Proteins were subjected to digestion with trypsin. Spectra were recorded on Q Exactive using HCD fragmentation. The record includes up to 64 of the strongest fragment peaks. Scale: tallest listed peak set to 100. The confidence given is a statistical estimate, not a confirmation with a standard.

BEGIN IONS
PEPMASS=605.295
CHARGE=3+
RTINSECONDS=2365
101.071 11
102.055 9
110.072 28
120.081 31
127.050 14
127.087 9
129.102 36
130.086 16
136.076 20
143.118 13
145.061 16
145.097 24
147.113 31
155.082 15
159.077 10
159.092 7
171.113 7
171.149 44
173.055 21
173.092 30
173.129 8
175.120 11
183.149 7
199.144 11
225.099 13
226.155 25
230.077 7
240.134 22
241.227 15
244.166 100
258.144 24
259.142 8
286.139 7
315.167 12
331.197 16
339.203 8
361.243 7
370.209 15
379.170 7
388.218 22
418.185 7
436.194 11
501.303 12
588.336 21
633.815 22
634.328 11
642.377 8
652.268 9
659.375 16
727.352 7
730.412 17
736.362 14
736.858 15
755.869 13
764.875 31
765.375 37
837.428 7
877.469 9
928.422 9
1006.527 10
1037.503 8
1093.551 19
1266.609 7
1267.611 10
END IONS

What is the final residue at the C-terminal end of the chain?
K (lysine).

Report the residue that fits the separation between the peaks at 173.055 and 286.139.
The residue matching the gap of 113.084 is leucine or isoleucine (L/I), residue mass 113.084.

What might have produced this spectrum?
N[+0.9840]GIGPGSHSEFAASIGSPK
Certainty: 0.95

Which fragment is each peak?
147.113 = y1 | 244.166 = y2 | 331.197 = y3 | 388.218 = y4 | 501.303 = y5 | 588.336 = y6 | 659.375 = y7 | 730.412 = y8 | 877.469 = y9 | 1006.527 = y10 | 1093.551 = y11 | 736.362 = y15++ | 764.875 = y16++ | 173.055 = b2 | 286.139 = b3 | 129.102 = y1-H2O | 130.086 = y1-NH3 | 226.155 = y2-H2O | 370.209 = y4-H2O | 727.352 = y15-H2O++ | 755.869 = y16-H2O++ | 145.061 = a2 | 258.144 = a3 | 127.087 = int. GP-CO | 143.118 = int. GI-CO | 155.082 = int. GP | 159.077 = int. AS | 171.113 = int. GI | 225.099 = int. SH | 379.170 = int. PGSH | 102.055 = immonium E | 110.072 = immonium H | 120.081 = immonium F | 736.858 = y15++ isotope | 765.375 = y16++ isotope

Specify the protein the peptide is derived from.
Protein bicaudal C homolog 1 (BICC1, Q9H694), residues 820 to 838.

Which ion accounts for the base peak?
It is y2 at m/z 244.166: the last 2 residues (PK), charge 1+.

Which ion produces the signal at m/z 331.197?
Ion y3 is the peak at m/z 331.197: the last 3 residues (SPK), charge 1+.